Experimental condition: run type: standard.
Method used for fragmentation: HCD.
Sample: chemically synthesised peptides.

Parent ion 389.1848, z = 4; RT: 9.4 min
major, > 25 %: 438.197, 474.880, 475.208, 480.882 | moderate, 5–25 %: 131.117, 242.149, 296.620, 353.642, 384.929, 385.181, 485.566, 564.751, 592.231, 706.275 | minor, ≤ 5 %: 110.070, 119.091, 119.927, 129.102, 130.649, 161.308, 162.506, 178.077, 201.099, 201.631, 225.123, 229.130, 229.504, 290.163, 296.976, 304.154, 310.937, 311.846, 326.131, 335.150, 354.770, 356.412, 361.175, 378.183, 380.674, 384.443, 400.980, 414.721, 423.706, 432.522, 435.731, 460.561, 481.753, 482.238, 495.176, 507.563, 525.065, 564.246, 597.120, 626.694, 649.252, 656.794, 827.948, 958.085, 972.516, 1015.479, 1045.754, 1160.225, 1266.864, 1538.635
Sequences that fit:
#1 LQGQGRAHGGPC(cam)C(cam)R [confident]
Mods: carbamidomethylation on C12 and carbamidomethylation on C13 | Chemical formula: C60H100N26O19S2 | Mass error: +0.1 ppm | Explained intensity: 46% | Bond coverage: 8 of 13 | Precursor neutral mass: 1552.710 Da
Annotated peaks:
- 335.150: y2
- 495.176: y3
- 592.231: y4
- 296.620: y4(2+)
- 649.252: y5
- 706.275: y6
- 353.642: y6(2+)
- 564.246: y10(2+)
- 656.794: y12(2+)
- 438.197: y12(3+)
- 480.882: y13(3+)
- 242.149: b2
- 481.753: b10(2+)
- 225.123: b2-NH3
- 384.929: prec-NH3(4+)
- 110.070: immonium H
- 385.181: prec-NH3(4+) isotope
- 564.751: y10(2+) isotope